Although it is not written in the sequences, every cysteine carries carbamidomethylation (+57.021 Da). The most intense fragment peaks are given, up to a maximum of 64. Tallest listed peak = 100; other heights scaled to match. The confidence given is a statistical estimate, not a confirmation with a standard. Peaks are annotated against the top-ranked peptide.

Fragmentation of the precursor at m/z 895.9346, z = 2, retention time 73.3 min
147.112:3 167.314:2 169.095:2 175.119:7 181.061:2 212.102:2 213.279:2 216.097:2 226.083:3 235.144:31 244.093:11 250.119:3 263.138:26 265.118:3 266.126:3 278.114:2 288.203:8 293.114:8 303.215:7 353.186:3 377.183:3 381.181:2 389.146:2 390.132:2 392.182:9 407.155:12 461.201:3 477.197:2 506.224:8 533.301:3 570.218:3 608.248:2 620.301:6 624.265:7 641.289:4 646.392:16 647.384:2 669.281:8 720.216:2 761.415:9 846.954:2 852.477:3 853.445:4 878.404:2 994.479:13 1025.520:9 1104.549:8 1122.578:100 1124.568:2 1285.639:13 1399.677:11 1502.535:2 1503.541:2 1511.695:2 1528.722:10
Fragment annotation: 147.112 = y1 | 216.097 = EN-28 internal | 226.083 = EN-18 internal | 235.144 = a2 | 244.093 = EN internal | 250.119 = NY-28 internal | 263.138 = b2 | 265.118 = TY internal | 278.114 = NY internal | 293.114 = YE internal | 303.215 = y2 | 389.146 = YEN-18 internal | 392.182 = b3 | 407.155 = YEN internal | 477.197 = PTYD internal | 506.224 = b4 | 533.301 = y4 | 570.218 = YENY internal | 641.289 = a5 | 646.392 = y5 | 669.281 = b5 | 761.415 = y6 | 1025.520 = y8 | 1104.549 = y9-18 | 1122.578 = y9 | 1285.639 = y10 | 1399.677 = y11 | 1511.695 = y12-17 | 1528.722 = y12
Proposed sequence: VYENYPTYDLTERK
Reliability: firm, 99%
Modified residues: none
Precursor error: +1.3 ppm
Explained intensity: 78%
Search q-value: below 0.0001
From protein: Protein DEK (DEK, P35659)
Location: 350-363
Taxon: Homo sapiens
Measured neutral mass: 1789.855 Da
Order not shown by the fragments: V1-Y2, T7-Y8, T11-E12

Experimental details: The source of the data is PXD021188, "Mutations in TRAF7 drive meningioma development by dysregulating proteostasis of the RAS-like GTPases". The sample under study is from Homo sapiens. The proteins underwent trypsin digestion. These spectra were measured on Q Exactive HF.